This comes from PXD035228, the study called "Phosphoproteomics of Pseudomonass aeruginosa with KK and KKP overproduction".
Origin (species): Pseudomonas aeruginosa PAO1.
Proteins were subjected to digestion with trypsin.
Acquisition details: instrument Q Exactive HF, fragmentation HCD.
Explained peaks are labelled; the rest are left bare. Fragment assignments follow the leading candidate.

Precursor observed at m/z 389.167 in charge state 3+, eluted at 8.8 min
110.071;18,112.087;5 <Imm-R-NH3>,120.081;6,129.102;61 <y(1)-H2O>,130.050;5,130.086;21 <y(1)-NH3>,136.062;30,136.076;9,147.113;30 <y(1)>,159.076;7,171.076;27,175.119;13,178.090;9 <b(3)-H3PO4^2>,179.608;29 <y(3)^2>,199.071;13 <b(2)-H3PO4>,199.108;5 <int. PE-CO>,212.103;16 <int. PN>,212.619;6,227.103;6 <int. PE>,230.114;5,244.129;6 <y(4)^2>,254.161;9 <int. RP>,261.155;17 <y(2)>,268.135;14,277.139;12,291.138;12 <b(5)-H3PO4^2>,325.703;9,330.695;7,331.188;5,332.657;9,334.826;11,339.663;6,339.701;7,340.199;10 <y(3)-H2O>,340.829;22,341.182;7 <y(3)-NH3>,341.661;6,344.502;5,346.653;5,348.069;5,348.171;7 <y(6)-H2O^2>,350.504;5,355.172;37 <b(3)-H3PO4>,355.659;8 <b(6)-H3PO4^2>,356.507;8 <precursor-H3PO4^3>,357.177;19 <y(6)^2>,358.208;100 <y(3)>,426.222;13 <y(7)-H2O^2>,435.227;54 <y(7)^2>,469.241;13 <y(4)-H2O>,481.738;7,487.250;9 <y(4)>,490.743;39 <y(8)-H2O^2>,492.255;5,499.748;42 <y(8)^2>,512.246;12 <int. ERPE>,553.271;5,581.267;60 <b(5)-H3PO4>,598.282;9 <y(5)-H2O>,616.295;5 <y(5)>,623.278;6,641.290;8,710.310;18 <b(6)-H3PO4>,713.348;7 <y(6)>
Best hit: S(ph)ERPEEPNK, probability 99%
Modifications: phosphorylation on S1
Explained intensity: 72%
Backbone bonds with an ion: 8 of 8
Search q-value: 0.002
Source protein: CDP-diacylglycerol--serine O-phosphatidyltransferase (pssA, Q9HVA3)
Position in protein: 2-10
Protein's organism: Pseudomonas aeruginosa
Observed mass: 1164.479 Da
Stretches of unproven order: none